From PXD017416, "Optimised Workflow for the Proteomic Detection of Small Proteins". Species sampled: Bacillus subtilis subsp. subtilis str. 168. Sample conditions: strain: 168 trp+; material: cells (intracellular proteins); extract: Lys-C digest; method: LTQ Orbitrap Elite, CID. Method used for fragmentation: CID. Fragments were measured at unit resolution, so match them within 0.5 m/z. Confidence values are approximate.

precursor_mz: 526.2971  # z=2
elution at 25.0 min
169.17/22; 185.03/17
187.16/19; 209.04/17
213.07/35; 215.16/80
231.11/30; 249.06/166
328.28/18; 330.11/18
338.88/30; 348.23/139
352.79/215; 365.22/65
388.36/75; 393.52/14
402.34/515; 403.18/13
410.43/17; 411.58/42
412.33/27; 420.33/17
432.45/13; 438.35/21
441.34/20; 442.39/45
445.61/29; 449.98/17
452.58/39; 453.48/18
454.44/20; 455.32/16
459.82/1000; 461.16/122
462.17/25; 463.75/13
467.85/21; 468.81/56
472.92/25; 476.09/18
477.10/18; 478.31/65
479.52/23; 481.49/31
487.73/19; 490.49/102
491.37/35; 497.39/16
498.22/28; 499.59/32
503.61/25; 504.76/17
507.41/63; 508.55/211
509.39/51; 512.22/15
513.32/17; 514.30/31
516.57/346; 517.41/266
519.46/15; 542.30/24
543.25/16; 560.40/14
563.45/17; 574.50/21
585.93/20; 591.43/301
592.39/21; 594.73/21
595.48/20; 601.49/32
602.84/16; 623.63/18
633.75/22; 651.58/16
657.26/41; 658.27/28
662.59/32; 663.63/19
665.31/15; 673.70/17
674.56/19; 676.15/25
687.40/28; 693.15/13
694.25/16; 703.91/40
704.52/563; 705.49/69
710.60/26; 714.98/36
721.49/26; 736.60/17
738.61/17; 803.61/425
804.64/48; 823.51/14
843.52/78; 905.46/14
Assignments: 249.06 is y2; 461.16 is y4; 843.52 is y7; 365.22 is b3; 478.31 is b4; 591.43 is b5; 704.52 is b6; 352.79 is b6^2+; 803.61 is b7; 402.34 is b7^2+; 459.82 is b8^2+; 231.11 is y2-18; 348.23 is b3-17 or y3; 462.17 is y4 isotope; 592.39 is b5 isotope; 705.49 is b6 isotope; 804.64 is b7 isotope
Interpretation: AHRILIVDD
Probability: 0.99
Alternative assignments: -
PTMs: none | Elemental formula: C46H78N14O14 | Calculated monoisotopic mass: 1050.5822 Da | Explained intensity: 57% | Bond coverage: 7 of 8 | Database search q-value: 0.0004 | Species: Bacillus subtilis | Cleavage: one end was not made by the enzyme | Stretches of unproven order: A1-H2